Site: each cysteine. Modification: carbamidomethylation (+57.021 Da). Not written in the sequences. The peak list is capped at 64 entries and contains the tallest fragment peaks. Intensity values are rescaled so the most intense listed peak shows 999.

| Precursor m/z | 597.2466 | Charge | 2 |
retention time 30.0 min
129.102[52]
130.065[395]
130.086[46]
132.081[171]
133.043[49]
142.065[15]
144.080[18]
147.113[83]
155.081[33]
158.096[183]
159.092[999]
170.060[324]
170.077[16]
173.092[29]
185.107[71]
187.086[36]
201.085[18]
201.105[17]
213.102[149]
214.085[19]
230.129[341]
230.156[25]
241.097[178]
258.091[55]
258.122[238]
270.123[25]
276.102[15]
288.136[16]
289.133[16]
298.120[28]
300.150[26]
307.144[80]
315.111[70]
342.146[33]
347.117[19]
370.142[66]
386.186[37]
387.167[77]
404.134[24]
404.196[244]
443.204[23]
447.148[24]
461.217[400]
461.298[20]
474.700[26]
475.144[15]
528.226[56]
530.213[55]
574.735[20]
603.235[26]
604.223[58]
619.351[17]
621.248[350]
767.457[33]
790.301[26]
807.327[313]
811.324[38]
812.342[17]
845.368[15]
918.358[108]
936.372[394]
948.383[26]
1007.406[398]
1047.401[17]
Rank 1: WAEWCGPCK
Reliability: 99%
Precursor mass error: -0.6 ppm; Bonds covered: 8 of 8; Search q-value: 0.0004; Protein match: Thioredoxin 1 (trxA, P0AA27); Residues: 29-37; Organism: Escherichia coli; Measured neutral mass: 1192.479 Da; Termini: one end was not made by the enzyme; Residues the ladder does not order: none
Fragment matches: 129.102 [y1-H2O], 130.086 [y1-NH3], 133.043 [imm. C(cam)], 147.113 [y1], 155.081 [internal-GP], 159.092 [imm. W], 230.129 [a2], 258.091 [internal-PC], 258.122 [b2], 289.133 [y2-H2O], 307.144 [y2], 315.111 [internal-CGP], 347.117 [internal-WC], 386.186 [y3-H2O], 387.167 [b3], 404.196 [y3], 443.204 [y4-H2O], 461.217 [y4], 475.144 [internal-CGPC], 604.223 [y5-NH3], 621.248 [y5], 790.301 [b6], 807.327 [y6], 918.358 [y7-H2O], 936.372 [y7], 1007.406 [y8]

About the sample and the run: Species listed for the study: Escherichia coli and Saccharomyces cerevisiae. Sample conditions: material: recombinant Trx-Pol32 RBM (aa 248-264) fusion protein expressed in E. coli; treatment: in vitro kinase reaction with TAP-tagged Rim11. The digest was prepared with trypsin. Spectra from Orbitrap Exploris 480, fragmentation method HCD.